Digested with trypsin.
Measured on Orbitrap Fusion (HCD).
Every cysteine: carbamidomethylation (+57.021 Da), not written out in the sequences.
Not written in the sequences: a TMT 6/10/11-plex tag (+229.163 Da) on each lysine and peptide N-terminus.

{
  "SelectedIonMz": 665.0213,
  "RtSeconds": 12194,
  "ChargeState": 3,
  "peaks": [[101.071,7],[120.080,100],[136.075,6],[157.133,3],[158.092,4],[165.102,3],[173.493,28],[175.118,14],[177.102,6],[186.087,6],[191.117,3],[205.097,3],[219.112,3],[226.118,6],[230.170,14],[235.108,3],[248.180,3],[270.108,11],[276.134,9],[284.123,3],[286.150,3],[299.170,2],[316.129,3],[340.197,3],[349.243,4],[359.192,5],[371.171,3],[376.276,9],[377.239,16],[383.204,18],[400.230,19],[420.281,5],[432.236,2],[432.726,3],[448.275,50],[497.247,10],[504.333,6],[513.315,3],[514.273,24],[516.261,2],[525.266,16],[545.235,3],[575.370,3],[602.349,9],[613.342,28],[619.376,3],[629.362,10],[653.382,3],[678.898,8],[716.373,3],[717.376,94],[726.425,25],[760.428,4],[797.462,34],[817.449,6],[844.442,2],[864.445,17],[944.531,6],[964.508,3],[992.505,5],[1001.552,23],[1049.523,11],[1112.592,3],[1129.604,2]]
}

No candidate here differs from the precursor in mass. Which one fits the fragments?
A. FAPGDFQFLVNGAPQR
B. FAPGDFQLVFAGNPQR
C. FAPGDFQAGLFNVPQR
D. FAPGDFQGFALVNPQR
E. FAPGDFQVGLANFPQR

It's D: FAPGDFQGFALVNPQR. The number of matched b and y ions is 10 for A, 12 for B, 11 for C, 16 for D and 10 for E.

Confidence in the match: 99%
Interpreted peaks: 101.07 imm. Q | 120.08 imm. F | 158.09 y(1)-NH3+ | 175.12 y(1)+ | 177.10 internal GF-CO | 186.09 internal QG | 191.12 internal FA-CO | 205.10 internal GF | 219.11 internal FA | 226.12 internal PQ | 230.17 tag ion | 270.11 internal PGD | 276.13 internal FQ | 286.15 y(2)-NH3+ | 349.24 a(1)+ | 377.24 b(1)+ | 383.20 y(3)-NH3+ | 400.23 y(3)+ | 420.28 a(2)+ | 448.28 b(2)+ | 497.25 y(4)-NH3+ | 514.27 y(4)+ | 545.24 internal PGDFQ | 602.35 b(4)+ | 613.34 y(5)+ | 717.38 b(5)+ | 726.43 y(6)+ | 797.46 y(7)+ | 864.45 b(6)+ | 944.53 y(8)+ | 964.51 a(7)+ | 992.51 b(7)+ | 1001.55 y(9)+ | 1049.52 b(8)+ | 1112.59 y(10)-NH3+ | 1129.60 y(10)+